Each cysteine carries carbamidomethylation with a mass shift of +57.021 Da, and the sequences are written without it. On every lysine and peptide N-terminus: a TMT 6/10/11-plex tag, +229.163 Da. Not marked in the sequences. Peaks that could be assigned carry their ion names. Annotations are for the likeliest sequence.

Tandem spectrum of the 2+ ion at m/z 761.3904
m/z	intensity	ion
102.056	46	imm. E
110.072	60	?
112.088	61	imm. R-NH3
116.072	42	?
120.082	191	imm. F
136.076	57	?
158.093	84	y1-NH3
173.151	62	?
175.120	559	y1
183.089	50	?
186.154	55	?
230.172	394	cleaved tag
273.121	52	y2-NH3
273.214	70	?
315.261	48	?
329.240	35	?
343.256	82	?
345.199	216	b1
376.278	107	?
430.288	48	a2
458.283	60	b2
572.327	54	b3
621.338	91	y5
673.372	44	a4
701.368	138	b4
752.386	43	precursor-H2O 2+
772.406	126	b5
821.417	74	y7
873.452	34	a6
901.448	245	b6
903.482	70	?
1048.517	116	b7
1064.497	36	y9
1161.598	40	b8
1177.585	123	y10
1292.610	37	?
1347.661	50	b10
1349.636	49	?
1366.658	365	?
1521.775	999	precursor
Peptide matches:
1) DLNEAEFLADR | 99%
Mods: only the fixed ones | Chemical formula: C63[13C]4H105N16[15N]O23 | Precursor error: -0.7 ppm | Share of listed intensity explained: 77% | From protein: GTP-binding protein (H16_A0193, Q0KF76) | Location: 129-139 | Taxon: Cupriavidus necator | Measured neutral mass: 1520.766 Da

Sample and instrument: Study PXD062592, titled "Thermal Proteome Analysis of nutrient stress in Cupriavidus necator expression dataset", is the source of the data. Sample: Cupriavidus necator H16. Sample details: strain: H16; material: cells. For digestion, trypsin was used. MS used: Q Exactive. Note that fragments of known charge are reported as if singly charged.